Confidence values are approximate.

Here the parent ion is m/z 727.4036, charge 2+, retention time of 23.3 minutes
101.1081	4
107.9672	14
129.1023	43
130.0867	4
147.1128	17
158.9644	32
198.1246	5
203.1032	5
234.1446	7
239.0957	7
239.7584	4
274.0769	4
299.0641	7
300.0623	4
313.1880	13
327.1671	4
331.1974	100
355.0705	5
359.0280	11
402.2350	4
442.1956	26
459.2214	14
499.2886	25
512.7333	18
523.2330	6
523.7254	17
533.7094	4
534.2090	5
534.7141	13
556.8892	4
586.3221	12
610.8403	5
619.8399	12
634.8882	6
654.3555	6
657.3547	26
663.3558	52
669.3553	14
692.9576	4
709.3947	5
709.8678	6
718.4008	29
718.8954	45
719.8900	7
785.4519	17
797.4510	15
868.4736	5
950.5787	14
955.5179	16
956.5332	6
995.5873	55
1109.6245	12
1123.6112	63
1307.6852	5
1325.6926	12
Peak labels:
147.1128	y1 +K
234.1446	y2 +S
331.1974	y3 +P
402.2350	y4 +A
499.2886	y5 +P
586.3221	y6 +S
657.3547	y7 +A
785.4519	y8 +K
995.5873	y10 +PI
1109.6245	y11 +N
619.8399	y12++ +E
1325.6926	y13 +S
663.3558	y13++
459.2214	b4
669.3553	b6 +PI
797.4510	b7 +K
955.5179	b9 +AS
1123.6112	b11 +PA
610.8403	b12++ +P
1307.6852	b13 +S
654.3555	b13++
129.1023	y1-H2O
130.0867	y1-NH3
313.1880	y3-H2O
198.1246	b2-H2O
327.1671	b3-H2O
442.1956	b4-NH3
101.1081	a1
718.4008	p-H2O++
718.8954	p-NH3++
Peptide: KSENPIKASPAPSK
Confidence: very high, 99%
Lower-ranked matches: nothing close
Modifications: none
Elemental formula: C63H108N18O21
Precursor mass error: -0.7 ppm
Matched intensity: 76%
Bond coverage: 12 of 13
Precursor neutral mass: 1452.793 Da
Stretches of unproven order: P5-I6

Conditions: The sample originates from Arabidopsis thaliana. The sample: material: seedling nuclei; time: 10 days old; genotype: DEK3 T313A-GFP (phospho-null); treatment: GFP immunoprecipitation; extract: anti-GFP pull-down of cross-linked nuclear extract. Proteolysis was carried out with trypsin. Instrument used: Q Exactive. Fragmentation used: HCD.